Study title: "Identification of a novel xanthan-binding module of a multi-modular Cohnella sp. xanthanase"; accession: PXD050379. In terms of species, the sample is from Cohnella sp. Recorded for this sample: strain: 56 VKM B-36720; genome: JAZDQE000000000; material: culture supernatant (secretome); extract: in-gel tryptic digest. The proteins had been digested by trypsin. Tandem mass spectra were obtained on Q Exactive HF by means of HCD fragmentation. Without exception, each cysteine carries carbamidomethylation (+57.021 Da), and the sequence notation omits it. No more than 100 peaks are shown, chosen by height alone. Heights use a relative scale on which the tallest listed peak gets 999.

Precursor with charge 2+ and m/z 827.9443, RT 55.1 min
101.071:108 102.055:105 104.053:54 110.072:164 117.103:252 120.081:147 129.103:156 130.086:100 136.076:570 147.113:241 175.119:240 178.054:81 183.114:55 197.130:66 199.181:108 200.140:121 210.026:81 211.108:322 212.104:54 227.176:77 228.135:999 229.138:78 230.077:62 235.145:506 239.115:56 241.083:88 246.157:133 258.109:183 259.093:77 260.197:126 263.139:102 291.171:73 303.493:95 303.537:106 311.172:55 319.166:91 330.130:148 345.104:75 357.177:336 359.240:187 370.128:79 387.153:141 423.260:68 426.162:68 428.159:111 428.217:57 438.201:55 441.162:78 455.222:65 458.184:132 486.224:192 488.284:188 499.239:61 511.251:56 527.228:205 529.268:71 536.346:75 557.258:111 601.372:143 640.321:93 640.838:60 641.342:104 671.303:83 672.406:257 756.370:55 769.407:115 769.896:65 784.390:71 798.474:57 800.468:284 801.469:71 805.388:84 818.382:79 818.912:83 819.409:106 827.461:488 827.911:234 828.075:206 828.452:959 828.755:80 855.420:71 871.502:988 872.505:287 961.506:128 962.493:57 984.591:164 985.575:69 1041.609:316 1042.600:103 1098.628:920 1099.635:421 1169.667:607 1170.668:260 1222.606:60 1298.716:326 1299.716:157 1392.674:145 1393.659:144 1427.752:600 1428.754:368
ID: VQEEAGGIAQALELAR
Assignment confidence: high, 99%
Modifications: none; Chemical formula: C70H119N21O25; Theoretical neutral mass: 1653.8686 Da; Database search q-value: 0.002; Neutral mass: 1653.874 Da; Residues the ladder does not order: V1-Q2
Marked peaks: 101.071 Imm-Q, 102.055 Imm-E, 175.119 y1, 200.140 a2, 211.108 b2-NH3, 228.135 b2, 229.138 b2 isotope, 241.083 int EE-H2O, 246.157 y2, 258.109 int QE, 259.093 int EE, 330.130 int EEA, 357.177 b3, 359.240 y3, 387.153 int QEE, 486.224 b4, 488.284 y4, 557.258 b5, 601.372 y5, 641.342 y13-NH3^2, 671.303 b7, 672.406 y6, 769.407 y15-H2O^2, 769.896 y15-NH3^2, 784.390 b8, 800.468 y7, 801.469 y7 isotope, 855.420 b9, 871.502 y8, 872.505 y8 isotope, 984.591 y9, 1041.609 y10, 1098.628 y11, 1099.635 y11 isotope, 1169.667 y12, 1170.668 y12 isotope, 1298.716 y13, 1299.716 y13 isotope, 1427.752 y14, 1428.754 y14 isotope